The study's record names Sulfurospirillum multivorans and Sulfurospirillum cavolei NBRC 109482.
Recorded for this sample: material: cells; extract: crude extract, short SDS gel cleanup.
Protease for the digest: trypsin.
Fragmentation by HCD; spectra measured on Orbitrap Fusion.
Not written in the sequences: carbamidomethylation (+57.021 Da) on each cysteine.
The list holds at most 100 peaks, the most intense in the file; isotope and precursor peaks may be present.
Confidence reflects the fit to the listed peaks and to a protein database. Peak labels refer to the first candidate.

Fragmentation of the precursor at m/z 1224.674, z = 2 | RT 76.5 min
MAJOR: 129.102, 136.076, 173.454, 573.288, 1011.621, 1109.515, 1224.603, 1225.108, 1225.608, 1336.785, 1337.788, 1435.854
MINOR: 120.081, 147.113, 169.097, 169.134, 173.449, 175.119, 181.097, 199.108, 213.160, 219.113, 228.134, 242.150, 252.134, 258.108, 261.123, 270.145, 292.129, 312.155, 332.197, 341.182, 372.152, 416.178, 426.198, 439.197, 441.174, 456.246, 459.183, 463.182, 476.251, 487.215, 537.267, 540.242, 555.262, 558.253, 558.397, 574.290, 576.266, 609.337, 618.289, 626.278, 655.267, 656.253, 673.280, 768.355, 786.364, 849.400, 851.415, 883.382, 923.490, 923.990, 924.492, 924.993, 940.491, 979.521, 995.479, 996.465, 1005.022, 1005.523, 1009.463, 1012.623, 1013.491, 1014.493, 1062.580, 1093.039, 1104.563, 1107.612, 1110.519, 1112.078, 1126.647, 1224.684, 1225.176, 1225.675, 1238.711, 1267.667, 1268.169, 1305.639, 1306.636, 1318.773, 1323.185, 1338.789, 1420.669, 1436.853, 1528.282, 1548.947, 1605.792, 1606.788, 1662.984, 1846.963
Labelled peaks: 147.113 y1, 558.397 y5, 1011.621 y10, 1126.647 y11, 1336.785 y13, 1435.854 y14, 1548.947 y15, 1662.984 y16, 258.108 b3, 372.152 b4, 459.183 b5, 558.253 b6, 673.280 b7, 786.364 b8, 1013.491 b10, 129.102 y1-H2O, 1318.773 y13-H2O, 441.174 b5-H2O, 540.242 b6-H2O, 655.267 b7-H2O, 656.253 b7-NH3, 768.355 b8-H2O, 883.382 b9-NH3, 995.479 b10-H2O, 996.465 b10-NH3, 416.178 NSVD internal, 456.246 DINI internal, 1012.623 y10 M+1, 1014.493 b10 M+1, 1337.788 y13 M+1, 1338.789 y13 M+2, 1436.853 y14 M+1
Candidates, best first:
1. DAANSVDINIVPIDGPAIDALVKK [99%]
Mods: none | Elemental formula: C108H182N28O36 | Source protein: TRAP transporter solute receptor, TAXI family (SMUL_0406, A0AA86DX76) | Measured neutral mass: 2447.333 Da | Order not fixed by the main ion series: D1-A3, P12-I13, G15-D19, A20-K23